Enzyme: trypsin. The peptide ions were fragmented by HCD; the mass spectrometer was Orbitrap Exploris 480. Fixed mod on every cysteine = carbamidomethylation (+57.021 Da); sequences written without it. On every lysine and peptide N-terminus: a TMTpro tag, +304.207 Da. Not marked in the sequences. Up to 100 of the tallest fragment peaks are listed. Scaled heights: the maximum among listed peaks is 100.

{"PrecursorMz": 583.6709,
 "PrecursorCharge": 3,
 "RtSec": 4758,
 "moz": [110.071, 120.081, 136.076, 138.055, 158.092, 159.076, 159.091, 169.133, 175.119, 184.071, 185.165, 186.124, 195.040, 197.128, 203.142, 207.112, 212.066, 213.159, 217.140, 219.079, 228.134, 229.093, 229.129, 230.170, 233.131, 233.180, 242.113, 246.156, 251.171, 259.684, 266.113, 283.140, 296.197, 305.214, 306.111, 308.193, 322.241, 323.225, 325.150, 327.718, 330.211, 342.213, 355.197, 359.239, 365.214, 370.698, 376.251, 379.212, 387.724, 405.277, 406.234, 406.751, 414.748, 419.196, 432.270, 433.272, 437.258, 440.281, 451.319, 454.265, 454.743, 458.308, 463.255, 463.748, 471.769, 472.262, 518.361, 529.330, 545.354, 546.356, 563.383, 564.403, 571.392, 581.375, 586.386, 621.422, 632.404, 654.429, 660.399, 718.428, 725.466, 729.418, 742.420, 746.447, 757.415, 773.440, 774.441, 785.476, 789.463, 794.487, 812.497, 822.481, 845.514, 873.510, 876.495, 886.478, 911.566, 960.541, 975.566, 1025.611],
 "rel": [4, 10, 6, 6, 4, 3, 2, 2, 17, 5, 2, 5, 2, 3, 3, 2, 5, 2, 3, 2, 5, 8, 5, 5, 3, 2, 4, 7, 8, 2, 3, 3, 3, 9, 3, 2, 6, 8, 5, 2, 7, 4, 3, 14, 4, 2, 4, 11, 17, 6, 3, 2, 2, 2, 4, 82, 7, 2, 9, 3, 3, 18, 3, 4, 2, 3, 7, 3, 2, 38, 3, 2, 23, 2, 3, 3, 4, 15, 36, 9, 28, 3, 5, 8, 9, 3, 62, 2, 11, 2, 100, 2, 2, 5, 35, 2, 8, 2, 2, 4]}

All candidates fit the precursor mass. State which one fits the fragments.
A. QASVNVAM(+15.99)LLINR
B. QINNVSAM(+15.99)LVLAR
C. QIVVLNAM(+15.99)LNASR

B
The b and y ion matches total 2 for A, 15 for B and 3 for C.

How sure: almost certain, 99%
Marked peaks: 812.50 [y8-CH4SO], 433.27 [b1], 774.44 [b4], 546.36 [b2], 660.40 [b3], 876.50 [y8], 725.47 [y7-CH4SO], 571.39 [y5], 458.31 [y4], 175.12 [y1], 654.43 [y6-CH4SO], 359.24 [y3], 789.46 [y7], 305.21 [whole tag], 757.42 [b4-NH3], 718.43 [y6], 911.57 [y9-CH4SO], 746.45 [a4], 229.09 [internal NN], 246.16 [y2], 518.36 [a2], 405.28 [a1], 228.13 [internal IN], 873.51 [b5], 229.13 [y2-NH3], 1025.61 [y10-CH4SO], 158.09 [y1-NH3], 342.21 [y3-NH3], 632.40 [a3], 529.33 [b2-NH3], 159.08 [internal SA], 306.11 [internal SAM(+15.99)], 219.08 [internal AM(+15.99)], 213.16 [internal LV], 960.54 [b6], 185.17 [internal LV-CO], 975.57 [y9], 419.20 [internal SAM(+15.99)L], 845.51 [a5]